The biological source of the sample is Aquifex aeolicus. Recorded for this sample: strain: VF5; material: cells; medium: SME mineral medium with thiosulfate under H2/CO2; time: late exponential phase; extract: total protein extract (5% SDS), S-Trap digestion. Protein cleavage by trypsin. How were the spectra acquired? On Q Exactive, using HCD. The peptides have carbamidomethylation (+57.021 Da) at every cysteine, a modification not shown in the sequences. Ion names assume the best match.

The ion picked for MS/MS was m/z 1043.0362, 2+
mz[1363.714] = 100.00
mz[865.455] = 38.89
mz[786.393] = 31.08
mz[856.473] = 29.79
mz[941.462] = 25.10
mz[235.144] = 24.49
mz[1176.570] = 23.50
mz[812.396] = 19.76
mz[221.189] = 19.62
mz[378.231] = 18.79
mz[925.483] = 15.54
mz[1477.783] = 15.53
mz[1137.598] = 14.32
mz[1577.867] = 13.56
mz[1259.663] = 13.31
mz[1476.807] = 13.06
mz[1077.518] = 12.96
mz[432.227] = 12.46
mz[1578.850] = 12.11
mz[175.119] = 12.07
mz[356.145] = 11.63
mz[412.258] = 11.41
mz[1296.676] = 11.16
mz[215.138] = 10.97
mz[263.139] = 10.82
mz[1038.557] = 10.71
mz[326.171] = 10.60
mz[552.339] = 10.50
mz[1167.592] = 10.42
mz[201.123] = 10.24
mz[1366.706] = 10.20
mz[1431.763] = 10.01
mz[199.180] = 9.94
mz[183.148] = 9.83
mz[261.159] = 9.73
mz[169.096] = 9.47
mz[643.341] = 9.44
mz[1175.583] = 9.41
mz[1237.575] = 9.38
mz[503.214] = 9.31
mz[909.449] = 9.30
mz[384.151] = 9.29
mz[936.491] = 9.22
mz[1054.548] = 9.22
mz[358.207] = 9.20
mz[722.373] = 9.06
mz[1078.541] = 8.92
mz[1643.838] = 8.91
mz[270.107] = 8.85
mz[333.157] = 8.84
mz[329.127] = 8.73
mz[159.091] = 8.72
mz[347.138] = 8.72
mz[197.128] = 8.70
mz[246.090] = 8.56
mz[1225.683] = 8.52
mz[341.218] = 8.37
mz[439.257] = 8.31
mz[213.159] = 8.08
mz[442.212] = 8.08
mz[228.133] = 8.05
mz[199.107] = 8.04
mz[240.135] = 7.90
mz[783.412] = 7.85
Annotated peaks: 812.396 [y6] | 925.483 [y7] | 1038.557 [y8] | 1167.592 [y9] | 1363.714 [y11] | 1476.807 [y12] | 1577.867 [y13] | 263.139 [b2] | 235.144 [a2] | 246.090 [GGM internal] | 326.171 [PVE internal] | 347.138 [GGMT internal] | 439.257 [LPVE internal] | 552.339 [PVELI internal]
Best candidate: VYGGMTLPVELIMEEIYK
Probability correct: 90%
Calculated monoisotopic mass: 2084.0574 Da | Bond coverage: 8 of 17 | Source protein: Ferredoxin oxidoreductase alpha subunit (forA2, O67229) | Protein's organism: Aquifex aeolicus | Precursor neutral mass: 2084.058 Da